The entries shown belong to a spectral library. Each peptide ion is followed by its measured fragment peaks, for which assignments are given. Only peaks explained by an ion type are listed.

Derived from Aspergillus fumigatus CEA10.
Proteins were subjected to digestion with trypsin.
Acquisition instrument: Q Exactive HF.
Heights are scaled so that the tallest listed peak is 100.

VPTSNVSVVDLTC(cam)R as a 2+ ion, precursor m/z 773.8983
mz=169.133; abundance=20; id=a2,
mz=175.119; abundance=19; id=y1,
mz=197.128; abundance=25; id=b2,
mz=400.180; abundance=24; id=internal-PTSN,
mz=482.221; abundance=15; id=b5-NH3,
mz=499.248; abundance=32; id=b5,
mz=549.281; abundance=49; id=y4,
mz=664.306; abundance=18; id=y5,
mz=763.378; abundance=33; id=y6,
mz=862.448; abundance=23; id=y7,
mz=949.478; abundance=100; id=y8,
mz=1048.544; abundance=22; id=y9,
mz=1162.598; abundance=17; id=y10,
mz=1249.624; abundance=34; id=y11,
mz=1350.668; abundance=27; id=y12
Match probability: 0.99

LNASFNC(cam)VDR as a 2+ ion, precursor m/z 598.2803
mz=120.081; abundance=61; id=Imm-F,
mz=158.092; abundance=30; id=y1-NH3,
mz=175.119; abundance=100; id=y1,
mz=186.087; abundance=16; id=internal-NA,
mz=200.139; abundance=20; id=a2,
mz=211.108; abundance=36; id=b2-NH3,
mz=228.134; abundance=84; id=b2,
mz=273.120; abundance=8; id=y2-NH3,
mz=290.146; abundance=11; id=y2,
mz=299.171; abundance=14; id=b3,
mz=389.213; abundance=11; id=y3,
mz=549.246; abundance=19; id=y4,
mz=646.262; abundance=7; id=y5-NH3,
mz=663.291; abundance=36; id=y5,
mz=810.356; abundance=51; id=y6,
mz=897.391; abundance=60; id=y7,
mz=968.426; abundance=65; id=y8,
mz=1082.466; abundance=19; id=y9
Match probability: 0.99